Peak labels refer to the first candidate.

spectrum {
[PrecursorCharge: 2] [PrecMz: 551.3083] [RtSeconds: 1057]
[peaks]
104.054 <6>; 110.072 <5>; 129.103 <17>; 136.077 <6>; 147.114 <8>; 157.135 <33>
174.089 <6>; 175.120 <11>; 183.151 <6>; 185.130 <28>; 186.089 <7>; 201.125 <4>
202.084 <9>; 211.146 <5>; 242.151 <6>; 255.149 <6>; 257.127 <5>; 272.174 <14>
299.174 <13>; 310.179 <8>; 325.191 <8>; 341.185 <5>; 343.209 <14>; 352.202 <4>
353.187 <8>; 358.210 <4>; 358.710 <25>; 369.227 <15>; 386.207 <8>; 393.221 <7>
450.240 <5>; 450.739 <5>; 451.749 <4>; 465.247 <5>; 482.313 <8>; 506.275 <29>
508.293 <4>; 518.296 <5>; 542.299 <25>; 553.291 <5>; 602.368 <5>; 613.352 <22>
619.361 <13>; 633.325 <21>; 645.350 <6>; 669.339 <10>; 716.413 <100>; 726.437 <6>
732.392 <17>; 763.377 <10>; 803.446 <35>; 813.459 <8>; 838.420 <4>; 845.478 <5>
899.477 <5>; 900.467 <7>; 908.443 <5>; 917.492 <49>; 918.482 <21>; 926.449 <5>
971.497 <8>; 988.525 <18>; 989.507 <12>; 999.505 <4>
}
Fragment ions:
- 716.413: y6
- 917.492: y8
- 803.446: y7
- 157.135: a2
- 506.275: y4
- 185.130: b2
- 542.299: parent-H2O 2+
- 358.710: y6 2+
- 988.525: y9
- 343.209: y3
- 272.174: y2
- 619.361: y5
- 299.174: b3
- 175.120: y1
- 202.084: int NS
- 971.497: y9-NH3
- 386.207: b4
- 310.179: y5 2+
- 900.467: y8-NH3
- 186.089: int AN
- 393.221: y7-H2O 2+
- 174.089: int NS-CO
- 183.151: int PI-CO
- 136.077: Y immonium
- 255.149: y2-NH3
- 450.739: y8-NH3 2+
- 899.477: y8-H2O
- 211.146: int PI
- 465.247: b5-H2O
- 450.240: y8-H2O 2+
- 358.210: a4
Candidate: LANSPIYAPR - 99%
Mods: none
Elemental formula: C50H80N14O14
Share of listed intensity explained: 65%
Cleavages seen: 9 of 9
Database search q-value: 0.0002
Precursor neutral mass: 1100.602 Da
Apparently also in the isolation window: GRNPQTNASIMLPPR (3+, m/z 551.30): y3 369.227, y4 482.313, b5 553.291, y5 613.352, y6 726.437, b9 926.449

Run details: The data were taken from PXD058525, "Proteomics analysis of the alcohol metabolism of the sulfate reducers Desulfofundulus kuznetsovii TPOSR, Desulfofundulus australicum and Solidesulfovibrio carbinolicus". Mid-exponential cells pelleted, sonicated, reduced (DTT), urea-denatured, acrylamide-alkylated, protein aggregation capture on magnetic beads, on-bead trypsin digestion, C8 cleanup; label-free nLC-MS/MS on Orbitrap Exploris 480. Conditions of this sample: material: cells; genotype: wild type; treatment: electron donor: ethanol; dose: 20 mM; medium: sulfate basal medium with cobalt and vitamin B12; time: mid-exponential phase. Enzyme: trypsin. Run on Orbitrap Exploris 480, fragmented with HCD.